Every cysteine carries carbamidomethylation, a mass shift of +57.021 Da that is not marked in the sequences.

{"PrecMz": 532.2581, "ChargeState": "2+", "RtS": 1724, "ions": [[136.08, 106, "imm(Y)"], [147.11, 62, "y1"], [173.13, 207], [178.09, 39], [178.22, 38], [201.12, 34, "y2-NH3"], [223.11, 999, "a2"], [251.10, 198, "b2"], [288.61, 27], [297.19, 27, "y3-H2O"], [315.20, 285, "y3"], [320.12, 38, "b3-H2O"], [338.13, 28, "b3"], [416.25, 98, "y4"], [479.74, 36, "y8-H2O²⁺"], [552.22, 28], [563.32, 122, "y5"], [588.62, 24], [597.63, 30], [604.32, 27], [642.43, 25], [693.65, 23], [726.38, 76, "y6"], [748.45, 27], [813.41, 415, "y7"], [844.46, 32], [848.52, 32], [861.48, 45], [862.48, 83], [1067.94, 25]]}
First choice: SYSYFTPAK
Probability correct: 99%
Monoisotopic mass: 1062.5022 Da | Error: -0.5 ppm | Intensity explained: 78% | Protein match: Propane 2-monooxygenase, hydroxylase component small subunit (mimC, I7FA35) | Species: Mycolicibacterium smegmatis | Neutral mass: 1062.502 Da | Stretches of unproven order: S1-Y2, P7-A8

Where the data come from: The sample originates from Mycolicibacterium smegmatis. Experimental condition: material: cells; genotype: wild type (untagged); time: stationary phase (24 h); medium: Middlebrook 7H9 with 0.2% glycerol and 0.05% Tween 80; extract: anti-FLAG immunoprecipitation eluate. The proteins were cleaved with trypsin. Peptides were fragmented with HCD and the spectra were recorded on Orbitrap Fusion Lumos.